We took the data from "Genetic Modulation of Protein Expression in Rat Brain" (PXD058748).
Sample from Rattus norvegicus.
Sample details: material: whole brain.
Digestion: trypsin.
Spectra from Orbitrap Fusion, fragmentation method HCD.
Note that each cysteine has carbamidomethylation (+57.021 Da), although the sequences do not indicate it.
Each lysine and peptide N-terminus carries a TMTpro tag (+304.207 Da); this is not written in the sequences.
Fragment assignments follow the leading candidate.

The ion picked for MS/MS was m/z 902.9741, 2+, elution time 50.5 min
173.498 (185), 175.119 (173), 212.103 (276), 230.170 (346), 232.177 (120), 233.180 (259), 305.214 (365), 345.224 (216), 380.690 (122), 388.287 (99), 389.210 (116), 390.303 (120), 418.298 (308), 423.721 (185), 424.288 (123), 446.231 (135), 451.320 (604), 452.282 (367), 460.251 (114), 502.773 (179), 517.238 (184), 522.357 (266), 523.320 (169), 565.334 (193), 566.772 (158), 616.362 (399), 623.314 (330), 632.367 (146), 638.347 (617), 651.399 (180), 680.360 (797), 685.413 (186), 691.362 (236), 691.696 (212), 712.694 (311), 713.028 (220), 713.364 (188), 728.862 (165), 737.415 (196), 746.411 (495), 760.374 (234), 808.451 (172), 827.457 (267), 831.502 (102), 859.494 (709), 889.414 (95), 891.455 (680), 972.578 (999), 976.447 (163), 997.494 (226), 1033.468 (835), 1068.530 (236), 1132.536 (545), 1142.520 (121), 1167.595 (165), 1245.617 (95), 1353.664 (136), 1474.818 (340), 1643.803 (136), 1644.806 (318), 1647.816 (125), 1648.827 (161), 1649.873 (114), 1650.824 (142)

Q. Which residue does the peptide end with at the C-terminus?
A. K (lysine).

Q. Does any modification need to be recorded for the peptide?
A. Nope.

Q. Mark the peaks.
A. 305.214 [cleaved tag], 424.288 [a1], 451.320 [y1], 452.282 [b1], 522.357 [y2], 523.320 [b2], 638.347 [b3], 651.399 [y3], 737.415 [b4], 808.451 [b5], 997.494 [y6], 1068.530 [y7], 1167.595 [y8], 1353.664 [y10]

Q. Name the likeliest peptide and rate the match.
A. FADVAGCEEAK (very high, 99%)

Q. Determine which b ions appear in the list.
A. b1, b2, b3, b4 and b5.